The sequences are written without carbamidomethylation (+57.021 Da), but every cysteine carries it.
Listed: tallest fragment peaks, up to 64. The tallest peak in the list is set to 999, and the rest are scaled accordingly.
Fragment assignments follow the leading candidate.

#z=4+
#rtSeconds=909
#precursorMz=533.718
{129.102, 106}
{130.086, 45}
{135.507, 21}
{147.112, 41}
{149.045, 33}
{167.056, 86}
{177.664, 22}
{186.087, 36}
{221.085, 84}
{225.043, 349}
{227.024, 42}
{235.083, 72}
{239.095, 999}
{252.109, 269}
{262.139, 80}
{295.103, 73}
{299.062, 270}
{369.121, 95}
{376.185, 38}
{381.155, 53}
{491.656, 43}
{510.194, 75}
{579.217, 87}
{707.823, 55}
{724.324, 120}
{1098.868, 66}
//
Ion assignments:
m/z 147.11: y1
m/z 262.14: y2
m/z 376.19: y3
m/z 724.32: y6
m/z 252.11: b2
m/z 381.16: b3
m/z 510.19: b4
m/z 579.22: b10^2
m/z 129.10: y1-H2O
m/z 130.09: y1-NH3
m/z 235.08: b2-NH3
Putative IDs:
1. NHEESNANM[Oxidation]NNHNSFNDK	90%
Elemental formula: C83H122N30O35S
Calculated mass: 2130.8410 Da
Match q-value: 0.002
Organism: Plasmodium falciparum
Precursor neutral mass: 2130.843 Da
Residues the ladder does not order: N1-H2, S5-N10, N11-H12, N13-F15

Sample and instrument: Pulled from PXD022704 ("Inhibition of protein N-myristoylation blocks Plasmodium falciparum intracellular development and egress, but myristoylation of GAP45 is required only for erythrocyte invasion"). Origin (species): Plasmodium falciparum 3D7. Recorded for this sample: strain: 3D7; material: schizont-stage parasites (saponin-lysed infected erythrocytes); treatment: vehicle (DMSO); time: 11 hours labelling, 34 to 45 hours post-invasion; medium: RPMI 1640 with Albumax II; extract: YnMyr-labelled proteins, neutravidin enriched. Enzyme: trypsin. Data acquired on Q Exactive.